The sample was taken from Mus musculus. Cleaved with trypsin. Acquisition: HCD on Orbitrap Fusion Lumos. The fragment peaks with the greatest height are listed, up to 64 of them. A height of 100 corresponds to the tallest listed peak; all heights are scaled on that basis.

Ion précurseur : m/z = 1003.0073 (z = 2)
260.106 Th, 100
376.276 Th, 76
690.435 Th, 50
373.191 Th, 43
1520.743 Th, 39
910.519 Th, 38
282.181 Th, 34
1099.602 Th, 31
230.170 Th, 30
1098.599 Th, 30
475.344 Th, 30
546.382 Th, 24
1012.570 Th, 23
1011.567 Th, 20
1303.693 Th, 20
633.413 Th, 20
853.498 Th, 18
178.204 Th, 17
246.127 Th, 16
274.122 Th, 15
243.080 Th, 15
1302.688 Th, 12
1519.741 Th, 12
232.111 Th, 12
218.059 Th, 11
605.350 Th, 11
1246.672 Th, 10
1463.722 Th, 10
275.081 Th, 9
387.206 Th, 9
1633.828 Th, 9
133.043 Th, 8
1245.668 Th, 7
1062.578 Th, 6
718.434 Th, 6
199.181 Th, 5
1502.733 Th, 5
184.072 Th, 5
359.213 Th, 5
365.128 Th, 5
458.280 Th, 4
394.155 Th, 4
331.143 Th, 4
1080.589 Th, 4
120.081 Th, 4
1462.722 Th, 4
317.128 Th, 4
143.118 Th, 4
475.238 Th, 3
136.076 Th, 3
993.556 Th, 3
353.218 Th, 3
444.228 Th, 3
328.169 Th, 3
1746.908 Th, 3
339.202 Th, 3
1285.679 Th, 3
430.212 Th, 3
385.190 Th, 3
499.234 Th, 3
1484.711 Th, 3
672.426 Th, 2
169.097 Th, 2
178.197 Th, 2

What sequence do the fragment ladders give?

Precursor m/z 1003.0073, charge 2+, neutral mass 2004.000 Da.

y ions in order from the C-terminus, measured from water plus a proton (19.018):
y1 376.276: +357.258 = K(+229.16)
y2 475.344: +99.068 = V
y3 546.382: +71.038 = A
y4 633.413: +87.031 = S
y5 690.435: +57.022 = G
y6 853.498: +163.063 = Y
y7 910.519: +57.021 = G
y8 1011.567: +101.048 = T
y9 1098.599: +87.032 = S
y10 1245.668: +147.069 = F
y11 1302.688: +57.020 = G
y12 1462.722: +160.034 = C(+57.02)
y13 1519.741: +57.019 = G
Remaining mass between the last y ion and MH+: 485.27 = residues not identified by this step

With a proton (1.007) as the starting point, the b ladder from the N-terminus reads:
b2 260.106: +259.099 = a gap that could be C(+57.02) + V, or M + Q
b3 373.191: +113.085 = L/I

Across the two ladders, b 373.191 to the complement of y 1519.741: 113.08 = L/I

Combined: {259.099}LLGC[+57.0215]GFSTGYGSAVK[+229.1629]. These steps give only the mass of each gap. L stands for leucine or isoleucine, which have the same mass.

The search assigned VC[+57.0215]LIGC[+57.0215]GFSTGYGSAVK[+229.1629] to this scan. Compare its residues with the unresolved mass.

259.099 Da is VC[+57.0215], whose residues add up to 259.099.
Its calculated mass is 2004.001 Da, and the precursor gives 2004.000.

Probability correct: 99%
Fragment annotation: 376.276 y1, 475.344 y2, 546.382 y3, 633.413 y4, 690.435 y5, 853.498 y6, 910.519 y7, 1011.567 y8, 1098.599 y9, 1245.668 y10, 1302.688 y11, 1462.722 y12, 1519.741 y13, 260.106 b2, 373.191 b3, 672.426 y5-H2O, 993.556 y8-H2O, 1080.589 y9-H2O, 232.111 a2, 218.059 int. GC[+57.0215], 246.127 int. C[+57.0215]L-CO, 274.122 int. C[+57.0215]L, 275.081 int. GC[+57.0215]G, 331.143 int. IGC[+57.0215], 365.128 int. C[+57.0215]GF, 387.206 int. C[+57.0215]LI, 444.228 int. C[+57.0215]LIG, 120.081 immonium F, 133.043 immonium C(cam), 136.076 immonium Y, 230.170 tag ion, 1012.570 y8 isotope, 1099.602 y9 isotope, 1246.672 y10 isotope